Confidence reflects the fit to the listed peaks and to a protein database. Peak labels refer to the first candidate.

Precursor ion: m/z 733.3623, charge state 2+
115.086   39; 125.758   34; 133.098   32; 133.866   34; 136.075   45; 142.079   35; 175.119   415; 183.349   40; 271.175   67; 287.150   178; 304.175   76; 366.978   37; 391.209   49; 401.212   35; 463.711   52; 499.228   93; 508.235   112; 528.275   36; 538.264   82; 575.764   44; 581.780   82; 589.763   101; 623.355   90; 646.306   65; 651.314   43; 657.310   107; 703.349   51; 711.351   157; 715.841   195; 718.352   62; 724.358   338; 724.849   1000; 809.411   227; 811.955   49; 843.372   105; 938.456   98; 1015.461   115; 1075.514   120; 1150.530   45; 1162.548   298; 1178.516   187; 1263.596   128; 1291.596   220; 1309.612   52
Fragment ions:
mz,ion
175.119,y1
623.355,y5
809.411,y7
938.456,y8
1075.514,y9
538.264,y9++
1162.548,y10
581.780,y10++
304.175,b2
391.209,b3
528.275,b4
657.310,b5
843.372,b7
1015.461,b9
508.235,b9++
1178.516,b10
589.763,b10++
1291.596,b11
646.306,b11++
271.175,y2-NH3
651.314,y11-NH3++
287.150,b2-NH3
463.711,b8-H2O++
499.228,b9-H2O++
1150.530,a10
724.358,p-H2O++
724.849,p-NH3++
136.075,imm(Y)
Leading candidate: FRSHEGETAYIR, probability 99%
Modified residues: none
Formula: C64H96N20O20
Calculated monoisotopic mass: 1464.7110 Da
Mass error: -0.6 ppm
Matched intensity: 81%
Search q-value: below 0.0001
Measured neutral mass: 1464.710 Da

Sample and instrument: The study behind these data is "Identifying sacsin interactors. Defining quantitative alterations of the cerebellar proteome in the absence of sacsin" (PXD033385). Species listed for the study: Homo sapiens and Mus musculus. Digest: trypsin. The spectra were recorded with HCD fragmentation.